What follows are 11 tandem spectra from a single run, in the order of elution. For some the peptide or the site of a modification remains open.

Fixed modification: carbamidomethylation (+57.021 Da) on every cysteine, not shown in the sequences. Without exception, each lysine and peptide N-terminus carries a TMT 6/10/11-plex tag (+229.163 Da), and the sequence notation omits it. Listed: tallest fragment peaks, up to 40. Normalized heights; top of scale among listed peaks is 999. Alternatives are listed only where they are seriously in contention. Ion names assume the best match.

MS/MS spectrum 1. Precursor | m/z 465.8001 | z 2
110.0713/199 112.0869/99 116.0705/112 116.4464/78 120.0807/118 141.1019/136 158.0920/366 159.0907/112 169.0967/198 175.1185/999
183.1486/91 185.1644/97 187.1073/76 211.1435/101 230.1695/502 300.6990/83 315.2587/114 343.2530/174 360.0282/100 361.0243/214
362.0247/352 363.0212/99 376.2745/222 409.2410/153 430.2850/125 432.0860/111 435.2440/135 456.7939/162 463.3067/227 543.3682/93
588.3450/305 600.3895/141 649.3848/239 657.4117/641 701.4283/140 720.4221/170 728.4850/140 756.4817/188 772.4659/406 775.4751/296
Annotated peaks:
175.1185: y1
657.4117: b5
230.1695: intact tag
158.0920: y1-NH3
588.3450: y6
756.4817: b6
343.2530: b1
456.7939: prec-H2O(2+)
600.3895: b4
728.4850: a6
430.2850: b2
315.2587: a1
112.0869: imm(R-NH3)
543.3682: b3
Proposed peptide: LSLGGVR, probability 0.99
Mods: only the fixed ones; Error: -0.5 ppm; Explained intensity: 49%; Order taken from the database: none

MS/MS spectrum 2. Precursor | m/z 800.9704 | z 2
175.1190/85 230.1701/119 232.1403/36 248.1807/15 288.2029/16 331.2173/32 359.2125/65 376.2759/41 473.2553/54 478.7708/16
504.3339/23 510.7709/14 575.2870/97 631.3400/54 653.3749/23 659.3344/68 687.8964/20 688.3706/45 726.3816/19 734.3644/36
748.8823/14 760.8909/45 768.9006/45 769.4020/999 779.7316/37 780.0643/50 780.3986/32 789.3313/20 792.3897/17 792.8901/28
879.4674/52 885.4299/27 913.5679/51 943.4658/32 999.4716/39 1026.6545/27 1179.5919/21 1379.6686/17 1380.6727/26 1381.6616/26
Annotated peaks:
230.1701: intact tag
575.2870: b3
913.5679: y6
688.3706: b4
376.2759: y1
331.2173: b1
1026.6545: y7
504.3339: y2
Proposed peptide: TEDIPQAIQK, probability 0.90
Mods: only the fixed ones; Error: +1.5 ppm; Explained intensity: 18%; Order taken from the database: E2-D3, P5-I8
Apparently also in the isolation window: ENWPENPAM(ox)LR, 2+, precursor 801.40. Ions: y1 175.1190, y2 288.2029, b2 473.2553, b3 659.3344, b5 885.4299, y8 943.4658, b6 999.4716

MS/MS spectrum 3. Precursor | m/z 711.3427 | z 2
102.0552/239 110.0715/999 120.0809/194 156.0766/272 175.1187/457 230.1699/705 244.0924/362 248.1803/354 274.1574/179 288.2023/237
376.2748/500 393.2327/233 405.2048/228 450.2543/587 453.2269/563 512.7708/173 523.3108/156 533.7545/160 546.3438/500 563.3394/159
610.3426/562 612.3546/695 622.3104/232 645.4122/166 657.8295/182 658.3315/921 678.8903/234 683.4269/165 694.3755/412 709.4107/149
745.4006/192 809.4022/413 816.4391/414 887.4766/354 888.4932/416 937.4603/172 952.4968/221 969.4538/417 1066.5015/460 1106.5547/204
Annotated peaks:
230.1699: intact tag
453.2269: y3
175.1187: y1
969.4538: b6
393.2327: b1
120.0809: imm(F)
Proposed peptide: YCTSLDMFR, probability 0.90
Mods: only the fixed ones; Error: +1.9 ppm; Explained intensity: 18%; Order taken from the database: C2-D6, M7-F8

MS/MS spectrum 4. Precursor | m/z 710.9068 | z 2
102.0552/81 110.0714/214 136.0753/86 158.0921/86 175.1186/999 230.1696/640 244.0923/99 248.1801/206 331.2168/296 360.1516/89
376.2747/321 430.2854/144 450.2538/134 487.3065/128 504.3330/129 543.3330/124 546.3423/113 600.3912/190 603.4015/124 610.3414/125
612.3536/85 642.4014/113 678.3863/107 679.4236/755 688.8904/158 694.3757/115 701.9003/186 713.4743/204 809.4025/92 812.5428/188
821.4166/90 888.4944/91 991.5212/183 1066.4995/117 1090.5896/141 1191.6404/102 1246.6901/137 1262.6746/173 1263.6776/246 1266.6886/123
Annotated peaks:
175.1186: y1
230.1696: intact tag
331.2168: b1
713.4743: b5
600.3912: b4
812.5428: b6
701.9003: prec-H2O(2+)
991.5212: y9
430.2854: b2
1090.5896: y10
1246.6901: b10
487.3065: b3
821.4166: y7
360.1516: y3-NH3
158.0921: y1-NH3
Proposed peptide: TVGIIVMTSDR, probability 0.99
Mods: only the fixed ones; Error: +2.3 ppm; Explained intensity: 48%; Order taken from the database: M7-D10

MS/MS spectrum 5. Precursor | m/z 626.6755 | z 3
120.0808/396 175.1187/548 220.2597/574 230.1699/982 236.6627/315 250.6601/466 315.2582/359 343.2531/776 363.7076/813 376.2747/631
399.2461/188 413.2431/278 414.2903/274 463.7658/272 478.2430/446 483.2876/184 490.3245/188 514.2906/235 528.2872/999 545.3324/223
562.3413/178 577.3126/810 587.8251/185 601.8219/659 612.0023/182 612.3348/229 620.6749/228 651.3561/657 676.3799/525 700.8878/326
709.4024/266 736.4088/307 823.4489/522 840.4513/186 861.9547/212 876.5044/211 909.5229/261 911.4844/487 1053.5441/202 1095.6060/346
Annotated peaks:
528.2872: b7(2+)
230.1699: intact tag
363.7076: b4(2+)
577.3126: y5
601.8219: b8(2+)
651.3561: b9(2+)
175.1187: y1
676.3799: y6
823.4489: y7
250.6601: b2(2+)
478.2430: y4
120.0808: imm(F)
700.8878: b10(2+)
736.4088: b11(2+)
413.2431: b5(2+)
463.7658: b6(2+)
620.6749: prec-H2O(3+)
1053.5441: y9
483.2876: b2-NH3
Proposed peptide: RNPEVTEFVVAMTR, probability 0.99
Mods: only the fixed ones; Error: +0.8 ppm; Explained intensity: 60%; Order taken from the database: R1-N2, P3-E4, M12-T13

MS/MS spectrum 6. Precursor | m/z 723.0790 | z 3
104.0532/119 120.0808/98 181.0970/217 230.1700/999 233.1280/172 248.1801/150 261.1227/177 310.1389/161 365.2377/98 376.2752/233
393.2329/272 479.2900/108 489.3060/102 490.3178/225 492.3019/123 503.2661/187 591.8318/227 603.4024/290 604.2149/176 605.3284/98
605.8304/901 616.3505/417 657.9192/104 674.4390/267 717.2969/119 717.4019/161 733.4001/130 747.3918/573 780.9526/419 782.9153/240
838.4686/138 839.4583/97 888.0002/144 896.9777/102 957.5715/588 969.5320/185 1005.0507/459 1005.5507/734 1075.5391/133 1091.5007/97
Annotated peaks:
230.1700: intact tag
605.8304: b6(2+)
957.5715: y6
747.3918: b8(2+)
780.9526: y9(2+)
603.4024: y3
393.2329: b1
674.4390: y4
782.9153: b9(2+)
376.2752: y1
490.3178: y2
717.4019: prec-NH3(3+)
888.0002: y11(2+)
838.4686: y10(2+)
492.3019: b2
104.0532: imm(M)
479.2900: y6(2+)
657.9192: y7(2+)
489.3060: int. MK
365.2377: a1
839.4583: b10(2+)
Proposed peptide: YVDDMKPWALNK, probability 0.99
Mods: only the fixed ones; Error: +1.7 ppm; Explained intensity: 61%; Order taken from the database: D4-M5, P7-W8

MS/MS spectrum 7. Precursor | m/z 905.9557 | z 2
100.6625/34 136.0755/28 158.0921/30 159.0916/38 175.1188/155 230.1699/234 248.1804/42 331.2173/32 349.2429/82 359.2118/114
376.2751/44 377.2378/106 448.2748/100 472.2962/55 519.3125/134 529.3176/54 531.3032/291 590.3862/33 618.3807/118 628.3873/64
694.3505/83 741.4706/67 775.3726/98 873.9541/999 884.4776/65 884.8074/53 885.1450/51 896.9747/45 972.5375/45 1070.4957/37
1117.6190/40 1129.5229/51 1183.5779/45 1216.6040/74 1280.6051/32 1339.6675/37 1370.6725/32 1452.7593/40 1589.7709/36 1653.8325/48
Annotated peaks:
873.9541: prec-CH4SO(2+)
531.3032: y4
230.1699: intact tag
175.1188: y1
519.3125: b3
618.3807: b4
377.2378: b1
448.2748: b2
775.3726: y6
349.2429: a1
1216.6040: b10-CH4SO
1129.5229: y10-CH4SO
972.5375: b8-CH4SO
159.0916: imm(W)
590.3862: a4
1370.6725: y13-CH4SO
1280.6051: b10
158.0921: y1-NH3
Proposed peptide: FAAVGM(ox)VDEDLGWR, probability 0.99
Mods: oxidation on M6; Error: +2.5 ppm; Explained intensity: 70%; Order taken from the database: G5-D8, E9-D10, L11-W13
Apparently also in the isolation window: ELGVLYPDESFGVR, 2+, precursor 905.49. Ions: b2 472.2962, b3 529.3176, b4 628.3873, y6 694.3505, b5 741.4706

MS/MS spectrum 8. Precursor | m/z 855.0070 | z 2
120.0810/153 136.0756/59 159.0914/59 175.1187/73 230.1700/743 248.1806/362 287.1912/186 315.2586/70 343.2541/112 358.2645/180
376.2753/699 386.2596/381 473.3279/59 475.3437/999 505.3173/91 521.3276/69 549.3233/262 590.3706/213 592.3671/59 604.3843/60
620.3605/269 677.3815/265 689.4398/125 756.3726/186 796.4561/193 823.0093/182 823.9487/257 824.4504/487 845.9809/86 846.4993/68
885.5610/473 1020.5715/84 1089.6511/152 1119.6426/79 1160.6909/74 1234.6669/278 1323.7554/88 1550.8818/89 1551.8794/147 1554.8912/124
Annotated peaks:
475.3437: y2
230.1700: intact tag
376.2753: y1
1234.6669: b9
590.3706: y3
823.0093: prec-CH4SO(2+)
358.2645: y1-H2O
120.0810: imm(F)
689.4398: y4
1020.5715: b7
1119.6426: b8
846.4993: prec-NH3(2+)
Proposed peptide: NLFVAM(ox)VVDVK, probability 0.60; or NLFVAM(ox)VDVVK, probability 0.15; or anything else, probability 0.25

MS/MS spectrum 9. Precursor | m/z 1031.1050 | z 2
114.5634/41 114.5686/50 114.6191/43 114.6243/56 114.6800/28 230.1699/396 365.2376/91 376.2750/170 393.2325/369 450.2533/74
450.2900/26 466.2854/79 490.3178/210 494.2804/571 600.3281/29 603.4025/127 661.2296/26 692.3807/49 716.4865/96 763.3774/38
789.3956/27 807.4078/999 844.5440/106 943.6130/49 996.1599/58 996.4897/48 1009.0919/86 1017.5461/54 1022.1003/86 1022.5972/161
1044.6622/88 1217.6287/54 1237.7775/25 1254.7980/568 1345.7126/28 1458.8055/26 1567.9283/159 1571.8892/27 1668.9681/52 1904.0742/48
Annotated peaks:
807.4078: b5
494.2804: b2
1254.7980: y9
230.1699: intact tag
393.2325: b1
490.3178: y2
376.2750: y1
1022.5972: prec-NH3(2+)
1567.9283: y12
603.4025: y3
844.5440: y5
716.4865: y4
365.2376: a1
1044.6622: y7
1022.1003: prec-H2O(2+)
466.2854: a2
1017.5461: b7
1668.9681: y13
692.3807: b4
943.6130: y6
1345.7126: b10
1571.8892: b12
789.3956: b5-H2O
1458.8055: b11
1237.7775: y9-NH3
Proposed peptide: YTPTDPITVQLLNK, probability 0.99
Mods: only the fixed ones; Error: +1.5 ppm; Explained intensity: 87%; Order taken from the database: P3-T4, P6-I7

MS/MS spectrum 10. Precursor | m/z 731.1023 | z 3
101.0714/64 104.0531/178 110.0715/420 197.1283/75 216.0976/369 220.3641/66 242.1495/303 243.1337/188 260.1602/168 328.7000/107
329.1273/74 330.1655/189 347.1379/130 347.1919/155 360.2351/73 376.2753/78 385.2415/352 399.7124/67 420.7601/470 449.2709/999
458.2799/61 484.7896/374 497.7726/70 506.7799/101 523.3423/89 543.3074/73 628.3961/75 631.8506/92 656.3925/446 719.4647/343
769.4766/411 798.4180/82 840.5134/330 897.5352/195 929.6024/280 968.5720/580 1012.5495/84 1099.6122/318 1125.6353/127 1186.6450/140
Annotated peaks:
110.0715: imm(H)
719.4647: y4
929.6024: y6
1125.6353: b8
631.8506: b9(2+)
523.3423: y2
1012.5495: b7
798.4180: b5
376.2753: y1
360.2351: y4(2+)
458.2799: b2
Proposed peptide: DLPNEITLHPLPVFK, probability 0.99
Mods: only the fixed ones; Error: +1.5 ppm; Explained intensity: 20%; Order taken from the database: D1-L2, P3-E5, I6-T7, P10-L11, P12-V13

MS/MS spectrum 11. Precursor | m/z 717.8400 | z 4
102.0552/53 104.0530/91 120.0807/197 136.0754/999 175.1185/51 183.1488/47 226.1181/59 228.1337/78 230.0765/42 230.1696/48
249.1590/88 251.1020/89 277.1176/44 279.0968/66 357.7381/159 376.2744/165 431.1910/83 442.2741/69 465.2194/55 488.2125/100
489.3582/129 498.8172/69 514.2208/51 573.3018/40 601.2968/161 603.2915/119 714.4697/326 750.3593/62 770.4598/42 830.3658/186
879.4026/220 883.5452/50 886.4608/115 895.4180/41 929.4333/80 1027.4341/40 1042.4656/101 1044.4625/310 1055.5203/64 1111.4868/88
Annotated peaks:
136.0754: imm(Y)
714.4697: y4
879.4026: b6
120.0807: imm(F)
376.2744: y1
357.7381: y4(2+)
489.3582: y2
603.2915: b4
1042.4656: b7
104.0530: imm(M)
750.3593: b5
226.1181: int. PQ
102.0552: imm(E)
230.1696: intact tag
277.1176: int. FE
Proposed peptide: GDSNFEYMEGDLFECMPQLK, probability 0.90
Mods: only the fixed ones; Error: +3.0 ppm; Explained intensity: 57%; Order taken from the database: G1-N4, M8-M16, P17-Q18

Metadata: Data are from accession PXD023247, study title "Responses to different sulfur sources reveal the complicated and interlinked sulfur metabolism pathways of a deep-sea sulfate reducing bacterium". Organism: Oceanidesulfovibrio marinus. Experimental condition: run type: fraction series; strain: CS1; material: cells. The digest was prepared with trypsin. Instrument and fragmentation method: Q Exactive Plus, HCD.